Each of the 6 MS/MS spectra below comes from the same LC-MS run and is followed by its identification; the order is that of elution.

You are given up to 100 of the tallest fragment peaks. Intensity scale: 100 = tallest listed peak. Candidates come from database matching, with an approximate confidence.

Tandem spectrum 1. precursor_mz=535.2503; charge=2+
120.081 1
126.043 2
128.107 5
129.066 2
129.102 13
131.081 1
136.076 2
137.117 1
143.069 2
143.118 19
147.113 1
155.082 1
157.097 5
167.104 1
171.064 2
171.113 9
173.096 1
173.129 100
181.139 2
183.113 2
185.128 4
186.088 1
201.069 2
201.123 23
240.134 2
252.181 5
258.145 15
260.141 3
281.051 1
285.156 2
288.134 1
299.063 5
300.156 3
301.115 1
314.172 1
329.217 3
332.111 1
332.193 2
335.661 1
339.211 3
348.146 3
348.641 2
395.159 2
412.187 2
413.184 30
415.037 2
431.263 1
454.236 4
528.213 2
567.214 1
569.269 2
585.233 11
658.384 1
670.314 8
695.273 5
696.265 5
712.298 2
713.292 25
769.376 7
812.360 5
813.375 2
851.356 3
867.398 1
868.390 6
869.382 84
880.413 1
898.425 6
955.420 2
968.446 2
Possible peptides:
1. TVGVQGDC[+125.0477]R[+10.0083], probability 0.90
Fragment matches: 129.102: internal-VG-CO, 157.097: internal-VG, 173.129: a2, 183.113: b2-H2O, 185.128: y1, 186.088: internal-QG, 201.123: b2, 240.134: b3-H2O, 258.145: b3, 285.156: internal-GVQ, 301.115: internal-QGD, 348.146: y5-H2O++, 413.184: y2, 528.213: y3, 585.233: y4, 696.265: y5-NH3, 713.292: y5, 812.360: y6, 869.382: y7, 968.446: y8

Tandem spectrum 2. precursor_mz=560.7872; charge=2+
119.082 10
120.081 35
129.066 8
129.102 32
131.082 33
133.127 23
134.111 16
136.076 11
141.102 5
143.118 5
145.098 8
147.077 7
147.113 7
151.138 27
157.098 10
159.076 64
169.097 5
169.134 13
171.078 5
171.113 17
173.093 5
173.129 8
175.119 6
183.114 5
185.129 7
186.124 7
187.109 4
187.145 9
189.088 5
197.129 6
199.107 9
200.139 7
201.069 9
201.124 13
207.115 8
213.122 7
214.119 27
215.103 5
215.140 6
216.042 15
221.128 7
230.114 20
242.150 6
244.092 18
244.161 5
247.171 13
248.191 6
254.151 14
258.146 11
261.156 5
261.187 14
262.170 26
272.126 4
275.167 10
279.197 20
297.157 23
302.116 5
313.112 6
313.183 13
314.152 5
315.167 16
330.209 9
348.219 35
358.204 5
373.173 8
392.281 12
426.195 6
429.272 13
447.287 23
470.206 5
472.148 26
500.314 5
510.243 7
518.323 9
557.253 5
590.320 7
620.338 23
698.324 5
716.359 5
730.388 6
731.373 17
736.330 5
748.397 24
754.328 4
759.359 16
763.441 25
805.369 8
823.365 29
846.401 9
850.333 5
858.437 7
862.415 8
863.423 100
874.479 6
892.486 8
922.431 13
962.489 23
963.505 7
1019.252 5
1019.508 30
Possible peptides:
1. TGVDQC[+125.0477]IQK[+4.0251], probability 0.90
Fragment matches: 131.082: a2, 133.127: y1-H2O, 134.111: y1-NH3, 151.138: y1, 159.076: b2, 258.146: b3, 261.187: y2-H2O, 262.170: y2-NH3, 272.126: internal-GVD, 279.197: y2, 373.173: b4, 392.281: y3, 470.206: internal-QC[+125.0477]I, 472.148: internal-DQC[+125.0477], 620.338: y4, 731.373: y5-NH3, 748.397: y5, 846.401: y6-NH3, 863.423: y6, 962.489: y7, 1019.508: y8

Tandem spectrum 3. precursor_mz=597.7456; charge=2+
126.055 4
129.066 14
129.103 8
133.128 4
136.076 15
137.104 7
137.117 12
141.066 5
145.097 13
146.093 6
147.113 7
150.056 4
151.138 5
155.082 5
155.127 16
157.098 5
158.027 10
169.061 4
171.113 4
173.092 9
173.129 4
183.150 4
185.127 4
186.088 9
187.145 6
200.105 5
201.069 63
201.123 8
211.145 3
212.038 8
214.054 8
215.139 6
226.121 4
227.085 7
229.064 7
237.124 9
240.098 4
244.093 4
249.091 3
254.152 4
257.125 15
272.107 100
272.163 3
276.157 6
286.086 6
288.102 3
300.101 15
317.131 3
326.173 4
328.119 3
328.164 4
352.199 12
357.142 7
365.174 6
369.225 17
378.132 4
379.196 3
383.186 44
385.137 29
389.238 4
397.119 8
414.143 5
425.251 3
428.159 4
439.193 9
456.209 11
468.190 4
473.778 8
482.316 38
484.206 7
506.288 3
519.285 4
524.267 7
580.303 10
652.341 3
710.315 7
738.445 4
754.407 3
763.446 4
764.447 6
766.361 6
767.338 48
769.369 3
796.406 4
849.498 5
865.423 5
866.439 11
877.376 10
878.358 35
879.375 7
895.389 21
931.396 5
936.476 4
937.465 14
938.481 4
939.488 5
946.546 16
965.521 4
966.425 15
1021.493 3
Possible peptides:
1. C[+125.0477]AQGC[+125.0477]VC[+125.0477]K[+8.0142], probability 0.90
Fragment matches: 137.117: y1-H2O, 155.127: y1, 201.069: a1, 257.125: internal-AQG, 272.107: a2, 300.101: b2, 365.174: y2-H2O, 383.186: y2, 414.143: internal-QGC[+125.0477], 428.159: b3, 710.315: y4, 767.338: y5, 878.358: y6-NH3, 895.389: y6, 966.425: y7

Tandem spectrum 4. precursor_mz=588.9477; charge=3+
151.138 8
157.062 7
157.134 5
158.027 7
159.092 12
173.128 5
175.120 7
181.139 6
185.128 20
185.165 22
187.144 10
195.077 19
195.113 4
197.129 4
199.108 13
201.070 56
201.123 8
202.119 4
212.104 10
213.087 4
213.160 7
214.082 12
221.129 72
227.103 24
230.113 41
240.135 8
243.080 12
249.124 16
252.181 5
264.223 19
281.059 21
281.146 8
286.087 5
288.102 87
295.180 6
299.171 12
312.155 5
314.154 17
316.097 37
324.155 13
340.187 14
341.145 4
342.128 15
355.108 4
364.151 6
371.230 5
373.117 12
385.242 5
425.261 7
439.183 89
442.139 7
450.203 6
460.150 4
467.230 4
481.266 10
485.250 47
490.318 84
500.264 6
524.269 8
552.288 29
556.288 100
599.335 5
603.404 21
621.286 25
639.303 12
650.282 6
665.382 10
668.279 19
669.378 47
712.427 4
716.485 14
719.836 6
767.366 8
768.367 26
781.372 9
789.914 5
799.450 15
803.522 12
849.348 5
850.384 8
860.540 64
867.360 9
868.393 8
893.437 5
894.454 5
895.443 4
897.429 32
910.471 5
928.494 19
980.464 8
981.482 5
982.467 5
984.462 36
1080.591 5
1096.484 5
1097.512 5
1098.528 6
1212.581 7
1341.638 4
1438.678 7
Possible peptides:
1. TQPPEDISC[+125.0477]IAWNR[+10.0083], probability 0.90
Fragment matches: 159.092: imm W, 185.128: y1, 202.119: a2, 212.104: b2-H2O, 213.087: b2-NH3, 230.113: b2, 299.171: y2, 324.155: internal-PPE, 342.128: internal-PED, 439.183: internal-PPED, 485.250: y3, 556.288: y4, 639.303: internal-PPEDIS, 650.282: b6-H2O, 668.279: b6, 669.378: y5, 719.836: y11++, 768.367: y12++, 781.372: b7, 850.384: b8-H2O, 868.393: b8, 897.429: y6, 984.462: y7, 1212.581: y9, 1341.638: y10, 1438.678: y11

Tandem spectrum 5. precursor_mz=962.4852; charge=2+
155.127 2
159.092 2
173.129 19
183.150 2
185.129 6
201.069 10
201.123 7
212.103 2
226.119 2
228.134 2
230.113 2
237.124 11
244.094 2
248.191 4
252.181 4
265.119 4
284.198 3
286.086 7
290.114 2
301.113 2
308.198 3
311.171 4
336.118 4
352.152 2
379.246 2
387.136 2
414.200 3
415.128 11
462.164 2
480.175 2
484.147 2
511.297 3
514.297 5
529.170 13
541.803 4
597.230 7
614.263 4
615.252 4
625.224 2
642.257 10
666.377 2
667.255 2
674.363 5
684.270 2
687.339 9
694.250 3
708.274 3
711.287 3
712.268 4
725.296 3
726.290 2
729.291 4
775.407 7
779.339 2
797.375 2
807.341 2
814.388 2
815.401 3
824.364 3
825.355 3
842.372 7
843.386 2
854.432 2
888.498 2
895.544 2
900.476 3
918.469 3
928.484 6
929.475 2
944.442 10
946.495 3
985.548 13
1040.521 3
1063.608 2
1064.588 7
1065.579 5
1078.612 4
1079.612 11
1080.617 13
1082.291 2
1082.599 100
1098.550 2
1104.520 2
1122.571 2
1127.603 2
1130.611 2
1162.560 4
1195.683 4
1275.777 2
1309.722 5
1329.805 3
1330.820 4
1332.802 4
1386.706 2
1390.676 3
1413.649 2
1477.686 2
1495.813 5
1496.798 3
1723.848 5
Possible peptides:
1. TVC[+125.0477]GENLPPLTYDQLK[+8.0142], probability 0.90
Fragment matches: 155.127: y1, 173.129: a2, 201.123: b2, 228.134: internal-NL, 237.124: internal-TY-CO, 244.094: internal-EN, 265.119: internal-TY, 286.086: internal-C[+125.0477]G, 301.113: internal-GEN, 308.198: internal-LPP, 379.246: y3-NH3, 414.200: internal-GENL, 415.128: internal-C[+125.0477]GE, 511.297: y4, 529.170: internal-C[+125.0477]GEN, 541.803: y9++, 597.230: b5-H2O, 615.252: b5, 674.363: y5, 687.339: internal-PPLTYD, 711.287: b6-H2O, 712.268: b6-NH3, 729.291: b6, 775.407: y6, 824.364: b7-H2O, 825.355: b7-NH3, 842.372: b7, 888.498: y7, 985.548: y8, 1064.588: y9-H2O, 1065.579: y9-NH3, 1082.599: y9, 1195.683: y10, 1309.722: y11, 1723.848: y14

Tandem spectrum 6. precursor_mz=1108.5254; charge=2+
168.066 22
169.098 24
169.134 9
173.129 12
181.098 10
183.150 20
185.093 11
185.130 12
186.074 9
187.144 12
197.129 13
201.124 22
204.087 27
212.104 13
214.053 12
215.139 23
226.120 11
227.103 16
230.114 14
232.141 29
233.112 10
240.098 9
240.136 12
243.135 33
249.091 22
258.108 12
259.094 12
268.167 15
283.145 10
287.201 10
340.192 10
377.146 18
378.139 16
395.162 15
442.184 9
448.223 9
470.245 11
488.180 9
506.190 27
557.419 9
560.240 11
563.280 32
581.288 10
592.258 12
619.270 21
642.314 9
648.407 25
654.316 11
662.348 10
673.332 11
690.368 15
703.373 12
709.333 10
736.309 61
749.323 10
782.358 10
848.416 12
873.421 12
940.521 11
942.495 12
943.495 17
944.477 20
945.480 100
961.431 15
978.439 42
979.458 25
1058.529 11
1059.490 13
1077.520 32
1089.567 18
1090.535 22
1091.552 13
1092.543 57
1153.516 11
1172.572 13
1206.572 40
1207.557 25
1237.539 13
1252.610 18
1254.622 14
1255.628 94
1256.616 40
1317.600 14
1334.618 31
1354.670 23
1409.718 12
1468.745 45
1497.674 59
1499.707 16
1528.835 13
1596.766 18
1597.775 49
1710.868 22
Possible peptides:
1. TM[Oxidation]EQLENVYFPWVSQYR[Label:13C(6)15N(4)], probability 0.99
Monoisotopic mass: 2215.0284 Da
Mass error: +3.6 ppm
Fragment matches: 185.093: b2-CH4SO, 185.130: y1, 249.091: b2, 378.139: b3, 488.180: b4-H2O, 506.190: b4, 563.280: y4, 619.270: b5, 662.348: y5, 848.416: y6, 945.480: y7, 961.431: b8, 1092.543: y8, 1207.557: b10-CH4SO, 1255.628: y9, 1354.670: y10, 1468.745: y11, 1597.775: y12, 1710.868: y13

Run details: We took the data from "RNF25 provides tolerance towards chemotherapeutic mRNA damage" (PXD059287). Derived from Homo sapiens. Conditions of this sample: strain: HAP1; material: cells; dose: 5 µM; time: 4 hours; extract: diGly (ubiquitin remnant) peptide enrichment. The digest was prepared with trypsin. The mass spectrometer used was Q Exactive Plus, with HCD as the fragmentation method.